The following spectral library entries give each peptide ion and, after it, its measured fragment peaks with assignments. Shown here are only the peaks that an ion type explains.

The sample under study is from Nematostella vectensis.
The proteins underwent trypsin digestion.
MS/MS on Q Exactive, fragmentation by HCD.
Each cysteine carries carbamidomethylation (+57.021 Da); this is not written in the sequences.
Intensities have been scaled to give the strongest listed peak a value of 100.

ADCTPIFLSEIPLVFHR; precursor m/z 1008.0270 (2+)
175.119   18 y1; 183.149   19 internal-PI-CO; 187.071   11 b2; 211.144   18 internal-PI; 234.090   4 internal-CT-CO
262.085   4 internal-CT; 276.064   3 internal-DC; 312.177   13 y2; 347.102   15 b3; 358.212   22 internal-PIF
430.138   4 b4-H2O; 448.150   10 b4; 459.246   37 y3; 471.296   8 internal-PIFL; 472.221   4 internal-CTPI
527.189   4 b5-H2O; 545.202   6 b5; 558.318   11 y4; 640.276   3 b6-H2O; 671.398   4 y5
679.391   3 y11++; 687.371   8 internal-PIFLSE; 751.424   4 y6-NH3; 768.450   100 y6; 784.453   16 y13++
787.341   4 b7-H2O; 805.349   7 b7; 834.978   3 y14++; 881.534   27 y7; 918.437   6 b8
1010.575   20 y8; 1080.584   3 y9-NH3; 1097.609   73 y9; 1116.500   3 b10-H2O; 1134.505   3 b10
1210.694   48 y10; 1357.762   49 y11; 1470.844   8 y12; 1550.877   3 y13-NH3; 1567.899   57 y13
Match confidence: firm

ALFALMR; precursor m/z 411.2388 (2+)
86.097   74 Imm-L/I; 104.053   1 Imm-M; 120.081   56 Imm-F; 157.134   100 a2; 158.092   1 y1-NH3
175.119   14 y1; 185.129   28 b2; 191.118   10 internal-FA-CO; 219.113   10 internal-FA; 233.165   2 internal-LF-CO
261.159   1 internal-LF; 289.133   6 y2-NH3; 306.159   8 y2; 319.177   2 y5++; 332.198   6 b3
419.243   18 y3; 490.281   33 y4; 637.349   47 y5
Match confidence: firm

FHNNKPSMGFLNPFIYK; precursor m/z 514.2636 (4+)
147.113   39 y1; 257.140   12 a2; 277.157   18 y4-NH3++; 285.134   74 b2; 310.176   63 y2
334.194   63 y5++; 358.212   38 internal-PFI; 399.178   14 b3; 423.260   37 y3; 498.725   12 b9-NH3++
507.236   23 b9++; 570.329   34 y4; 572.260   15 b10-NH3++; 580.770   53 b10++; 641.316   13 b5
667.382   100 y5; 694.332   10 b12++
Match confidence: firm

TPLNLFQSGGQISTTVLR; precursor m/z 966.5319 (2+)
171.113   38 a2; 175.119   23 y1; 183.150   7 internal-PL-CO; 199.107   23 b2; 200.138   5 internal-LN-CO
211.142   5 internal-PL; 228.135   10 internal-LN; 242.149   37 internal-QI; 288.203   8 y2; 294.182   9 b3-H2O
312.191   26 b3; 325.186   32 internal-PLN; 375.204   5 internal-NLF; 409.207   11 b4-NH3; 426.234   52 b4
438.270   10 internal-PLNL; 488.318   9 y4; 511.323   21 a5; 521.310   9 b5-H2O; 522.294   17 b5-NH3
539.316   53 b5; 668.377   8 b6-H2O; 676.402   36 y6; 686.383   6 b6; 789.482   10 y7
917.544   7 y8; 958.016   9 precursor-NH3++; 958.512   20 b9; 974.558   21 y9; 1031.582   58 y10
1118.616   96 y11; 1229.660   10 y12-NH3; 1246.678   81 y12; 1393.746   100 y13; 1506.823   34 y14
1620.877   38 y15; 1733.979   7 y16
Match confidence: firm

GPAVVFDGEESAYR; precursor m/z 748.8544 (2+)
120.081   26 Imm-F; 127.087   25 a2; 136.076   62 Imm-Y; 155.081   44 b2; 158.092   12 y1-NH3
169.097   11 internal-PA; 175.119   65 y1; 198.123   6 a3; 226.118   99 b3; 268.165   11 internal-PAV
297.192   80 a4; 325.187   56 b4; 396.260   30 a5; 424.256   19 b5; 625.295   12 y5
811.358   39 y7; 926.381   36 y8; 1073.451   100 y9; 1172.522   74 y10; 1271.589   14 y11
Match confidence: firm

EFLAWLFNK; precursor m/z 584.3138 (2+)
84.045   5 Imm-E-H2O; 84.081   5 Imm-K-NH3; 86.097   100 Imm-L/I; 120.081   31 Imm-F; 129.102   16 y1-H2O
147.113   5 y1; 159.092   14 Imm-W; 249.123   39 a2; 258.124   4 internal-AW; 259.107   6 b2-H2O
261.156   18 y2; 277.118   20 b2; 371.207   5 internal-LAW; 372.192   22 b3-H2O; 408.224   17 y3
443.233   4 b4-H2O; 521.307   18 y4; 707.383   18 y5; 778.425   16 y6; 891.506   6 y7
Match confidence: firm